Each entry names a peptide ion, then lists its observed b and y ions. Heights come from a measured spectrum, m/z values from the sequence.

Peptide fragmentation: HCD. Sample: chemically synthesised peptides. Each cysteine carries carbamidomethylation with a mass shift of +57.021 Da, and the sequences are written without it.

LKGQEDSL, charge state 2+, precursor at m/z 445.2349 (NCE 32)
peak 132.102 100 "y1+"
peak 219.134 61 "y2+"
peak 242.186 25 "b2+"
peak 278.658 2 "b5++"
peak 299.208 4 "b3+"
peak 336.172 8 "b6++"
peak 379.688 4 "b7++"
peak 427.266 9 "b4+"
peak 463.203 2 "y4+"
peak 556.309 15 "b5+"
peak 591.262 2 "y5+"
peak 671.336 34 "b6+"
peak 758.368 38 "b7+"
peak 776.378 22 "y7+"

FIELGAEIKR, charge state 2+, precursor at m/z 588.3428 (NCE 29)
peak 175.119 9 "y1+"
peak 261.160 39 "b2+"
peak 303.214 2 "y2+"
peak 337.203 2 "y6++"
peak 390.202 31 "b3+"
peak 393.745 7 "y7++"
peak 416.298 5 "y3+"
peak 458.267 23 "y8++"
peak 503.286 3 "b4+"
peak 514.809 14 "y9++"
peak 545.341 5 "y4+"
peak 616.378 10 "y5+"
peak 673.399 70 "y6+"
peak 760.388 2 "b7+"
peak 786.483 45 "y7+"
peak 915.526 100 "y8+"
peak 1028.610 3 "y9+"

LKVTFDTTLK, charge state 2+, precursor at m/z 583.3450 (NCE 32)
peak 147.113 8 "y1+"
peak 242.186 40 "b2+"
peak 260.197 6 "y2+"
peak 341.255 21 "b3+"
peak 361.245 7 "y3+"
peak 442.302 2 "b4+"
peak 462.292 15 "y4+"
peak 526.803 31 "y9++"
peak 577.319 7 "y5+"
peak 704.398 2 "b6+"
peak 724.388 14 "y6+"
peak 825.435 61 "y7+"
peak 906.493 9 "b8+"
peak 924.504 100 "y8+"
peak 1052.599 3 "y9+"

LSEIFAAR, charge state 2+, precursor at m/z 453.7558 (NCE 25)
peak 175.119 7 "y1+"
peak 201.123 44 "b2+"
peak 232.634 8 "y4++"
peak 246.156 10 "y2+"
peak 289.176 2 "y5++"
peak 317.193 28 "y3+"
peak 330.166 32 "b3+"
peak 353.698 2 "y6++"
peak 397.214 3 "y7++"
peak 443.250 4 "b4+"
peak 464.262 100 "y4+"
peak 577.346 60 "y5+"
peak 706.388 78 "y6+"
peak 793.420 68 "y7+"

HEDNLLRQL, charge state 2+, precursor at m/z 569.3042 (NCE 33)
peak 132.102 4 "y1+"
peak 260.160 3 "y2+"
peak 267.109 51 "b2+"
peak 382.136 10 "b3+"
peak 416.262 12 "y3+"
peak 439.728 12 "b7++"
peak 496.179 6 "b4+"
peak 503.757 9 "b8++"
peak 529.346 14 "y4+"
peak 609.263 13 "b5+"
peak 642.430 9 "y5+"
peak 722.347 6 "b6+"
peak 756.473 43 "y6+"
peak 871.500 92 "y7+"
peak 878.448 4 "b7+"
peak 1000.542 100 "y8+"

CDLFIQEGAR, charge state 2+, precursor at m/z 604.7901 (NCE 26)
peak 175.119 4 "y1+"
peak 246.156 2 "y2+"
peak 276.065 86 "b2+"
peak 303.178 17 "y3+"
peak 389.149 92 "b3+"
peak 432.220 21 "y4+"
peak 467.261 4 "y8++"
peak 536.217 28 "b4+"
peak 560.279 77 "y5+"
peak 649.301 9 "b5+"
peak 673.363 100 "y6+"
peak 777.360 2 "b6+"
peak 820.431 98 "y7+"
peak 906.403 1 "b7+"
peak 933.515 46 "y8+"
peak 1048.542 9 "y9+"

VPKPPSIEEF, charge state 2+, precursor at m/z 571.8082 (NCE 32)
peak 166.086 89 "y1+"
peak 197.128 14 "b2+"
peak 295.129 10 "y2+"
peak 303.684 1 "b6++"
peak 325.223 11 "b3+"
peak 360.226 2 "b7++"
peak 422.276 5 "b4+"
peak 424.171 4 "y3+"
peak 424.747 10 "b8++"
peak 489.269 9 "b9++"
peak 522.274 59 "y9++"
peak 606.361 9 "b6+"
peak 719.445 26 "b7+"
peak 818.393 100 "y7+"
peak 848.488 51 "b8+"
peak 946.488 30 "y8+"
peak 977.530 28 "b9+"
peak 1043.541 37 "y9+"

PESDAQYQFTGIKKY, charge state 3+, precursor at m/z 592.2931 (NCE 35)
peak 182.081 86 "y1+"
peak 227.103 97 "b2+"
peak 276.181 3 "y4++"
peak 304.692 12 "y5++"
peak 310.176 100 "y2+"
peak 314.135 36 "b3+"
peak 355.216 31 "y6++"
peak 428.750 14 "y7++"
peak 429.162 48 "b4+"
peak 438.271 89 "y3+"
peak 492.779 10 "y8++"
peak 500.199 85 "b5+"
peak 551.355 11 "y4+"
peak 574.311 13 "y9++"
peak 608.377 69 "y5+"
peak 628.257 19 "b6+"
peak 638.340 4 "y10++"
peak 709.424 75 "y6+"
peak 791.321 26 "b7+"
peak 856.493 74 "y7+"
peak 984.551 22 "y8+"
peak 1147.615 13 "y9+"

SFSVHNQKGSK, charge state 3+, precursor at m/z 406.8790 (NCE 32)
peak 147.113 25 "y1+"
peak 234.145 9 "y2+"
peak 235.108 17 "b2+"
peak 291.166 22 "y3+"
peak 322.140 2 "b3+"
peak 399.714 100 "y7++"
peak 419.261 10 "y4+"
peak 449.249 18 "y8++"
peak 492.765 66 "y9++"
peak 547.320 6 "y5+"
peak 566.299 11 "y10++"
peak 661.363 42 "y6+"
peak 798.422 25 "y7+"
peak 897.490 2 "y8+"